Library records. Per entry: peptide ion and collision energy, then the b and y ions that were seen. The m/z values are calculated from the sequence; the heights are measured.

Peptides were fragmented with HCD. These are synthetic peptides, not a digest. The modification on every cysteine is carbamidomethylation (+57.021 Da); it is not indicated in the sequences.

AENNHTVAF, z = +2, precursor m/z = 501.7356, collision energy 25
931.427/2 "y8";
837.385/96 "b8";
802.384/26 "y7";
766.348/77 "b7";
688.341/3 "y6";
667.279/16 "b6";
574.298/2 "y5";
466.217/2 "y8^2";
419.196/16 "b8^2";
383.678/10 "b7^2";
334.143/4 "b6^2";
237.123/70 "y2";
201.087/19 "b2";
166.086/100 "y1"

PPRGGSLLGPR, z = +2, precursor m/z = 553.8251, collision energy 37
1009.590/2 "y10";
932.531/10 "b10";
912.537/5 "y9";
835.478/52 "b9";
778.457/39 "b8";
756.436/100 "y8";
699.415/26 "y7";
665.373/33 "b7";
642.393/4 "y6";
555.361/4 "y5";
552.289/7 "b6";
505.299/96 "y10^2";
466.769/3 "b10^2";
456.772/60 "y9^2";
442.277/10 "y4";
408.235/2 "b4";
389.732/2 "b8^2";
351.214/15 "b3";
333.190/7 "b7^2";
329.193/12 "y3";
276.648/2 "b6^2";
272.172/8 "y2";
195.113/11 "b2";
175.119/35 "y1"

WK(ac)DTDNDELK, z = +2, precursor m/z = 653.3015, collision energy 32
1119.516/49 "y9";
1046.406/2 "b8";
949.411/100 "y8";
917.364/3 "b7";
834.384/32 "y7";
733.336/11 "y6";
688.294/3 "b5";
618.309/18 "y5";
580.249/2 "b9^2";
573.267/1 "b4";
560.262/6 "y9^2";
504.266/6 "y4";
472.219/6 "b3";
389.239/8 "y3";
367.172/1 "y6^2";
357.192/21 "b2";
260.197/18 "y2";
147.113/16 "y1"

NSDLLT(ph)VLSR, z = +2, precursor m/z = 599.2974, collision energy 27
996.513/87 "y8";
881.486/47 "y7";
768.402/64 "y6";
655.317/45 "y5";
543.277/23 "b5";
542.276/28 "y9^2";
474.303/33 "y4";
441.246/19 "y7^2";
430.193/42 "b4";
375.235/84 "y3";
317.109/66 "b3";
262.151/61 "y2";
202.082/100 "b2";
175.119/25 "y1"

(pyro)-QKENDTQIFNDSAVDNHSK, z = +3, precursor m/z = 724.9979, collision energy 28
1346.634/6 "y12";
1316.575/9 "b11";
1233.549/38 "y11";
1201.548/7 "b10";
1087.505/53 "b9";
1086.481/77 "y10";
972.438/63 "y9";
967.430/5 "y17^2";
940.437/100 "b8";
902.908/6 "y16^2";
857.411/74 "y8";
845.887/8 "y15^2";
827.353/98 "b7";
788.374/14 "y14^2";
770.379/68 "y7";
737.850/9 "y13^2";
702.307/11 "b12^2";
699.342/95 "y6";
673.820/19 "y12^2";
658.791/11 "b11^2";
617.278/48 "y11^2";
601.278/20 "b10^2";
600.274/76 "y5";
598.247/35 "b5";
544.256/16 "b9^2";
543.744/22 "y10^2";
486.723/14 "y9^2";
485.247/31 "y4";
483.220/13 "b4";
470.722/15 "b8^2";
429.209/24 "y8^2";
414.180/6 "b7^2";
385.693/12 "y7^2";
371.204/18 "y3";
369.177/10 "b3";
350.175/15 "y6^2";
300.640/3 "y5^2";
243.127/4 "y4^2";
240.134/24 "b2";
234.145/15 "y2";
147.113/7 "y1"